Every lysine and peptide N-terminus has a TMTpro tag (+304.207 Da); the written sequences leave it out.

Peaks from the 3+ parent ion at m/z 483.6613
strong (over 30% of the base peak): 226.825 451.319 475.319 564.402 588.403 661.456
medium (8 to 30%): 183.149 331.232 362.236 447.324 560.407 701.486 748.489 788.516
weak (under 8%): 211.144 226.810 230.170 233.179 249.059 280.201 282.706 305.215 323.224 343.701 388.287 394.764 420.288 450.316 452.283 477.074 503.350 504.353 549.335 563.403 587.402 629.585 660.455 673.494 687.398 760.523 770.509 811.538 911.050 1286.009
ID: GILISPLK, probability 0.99
PTMs: only the fixed ones
Chemical formula: C56[13C]14H123N11[15N]4O16
Theoretical neutral mass: 1447.9623 Da
Matched intensity: 81%
Bond coverage: 7 of 7
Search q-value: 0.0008
Source protein: Glycoprotein endopeptidase (Bd3788, Q6MGY1)
Location: 227-234
Organism: Bdellovibrio bacteriovorus
Observed mass: 1447.962 Da
Stretches of unproven order: none
Fragment matches:
183.149 int. PL-CO
211.144 int. PL
282.706 y2++
305.215 cleaved tag
331.232 y3++
362.236 b1
447.324 a2
451.319 y1
475.319 b2
560.407 a3
564.402 y2
588.403 b3
661.456 y3
673.494 a4
701.486 b4
748.489 y4
760.523 a5
770.509 b5-H2O
788.516 b5

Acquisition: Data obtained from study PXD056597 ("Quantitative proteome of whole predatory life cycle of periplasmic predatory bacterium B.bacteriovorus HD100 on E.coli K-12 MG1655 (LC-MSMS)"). The sample was obtained from Bdellovibrio bacteriovorus HD100. Recorded for this sample: strain: HD100 and K-12 MG1655; material: cell pellet; genotype: wild type; medium: Ca/HEPES buffer. Digest: trypsin. Instrument for these spectra: Orbitrap Fusion Lumos.